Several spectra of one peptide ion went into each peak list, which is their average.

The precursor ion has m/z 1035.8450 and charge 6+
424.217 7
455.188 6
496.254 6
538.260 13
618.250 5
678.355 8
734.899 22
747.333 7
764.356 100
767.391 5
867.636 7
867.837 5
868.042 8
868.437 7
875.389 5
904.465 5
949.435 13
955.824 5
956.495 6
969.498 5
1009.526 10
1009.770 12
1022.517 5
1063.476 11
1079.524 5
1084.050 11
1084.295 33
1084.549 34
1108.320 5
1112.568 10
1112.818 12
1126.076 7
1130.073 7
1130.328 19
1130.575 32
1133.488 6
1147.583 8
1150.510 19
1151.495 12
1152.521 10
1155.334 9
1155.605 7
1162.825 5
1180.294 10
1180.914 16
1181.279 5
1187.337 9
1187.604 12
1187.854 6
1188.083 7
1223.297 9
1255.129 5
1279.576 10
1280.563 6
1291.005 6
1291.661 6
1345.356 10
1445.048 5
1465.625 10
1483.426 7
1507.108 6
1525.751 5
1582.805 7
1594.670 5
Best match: AKGQPREPQVYTLPPSREEMTKNQVSLTC(cam)LVKGFYPSDIAVEWESNGQPENNYK
Estimated probability: 0.90
Calculated mass: 6209.0263 Da
Backbone bonds with an ion: 14 of 53
Order not fixed by the main ion series: A1-T12, P14-V25, S26-F34, P36-D38, I39-V41, W43-E44, G47-Q48, P49-E50, N52-K54
Fragment assignments:
ion	m/z
y3	424.22
internal PENN	455.19
internal KGFY	496.25
y4	538.26
internal PENNY	618.25
b12²⁺	678.36
b13²⁺	734.90
y6-NH3	747.33
y6	764.36
y7-NH3	875.39
y8	949.44
b25³⁺	955.82
b18-NH3²⁺	1009.53
y9	1063.48
y10-NH3	1133.49
y10	1150.51
y10 13C	1151.50
b34³⁺	1291.01
b35³⁺	1345.36
b38³⁺	1445.05
y12	1465.63
y13	1594.67

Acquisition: These are HCD spectra.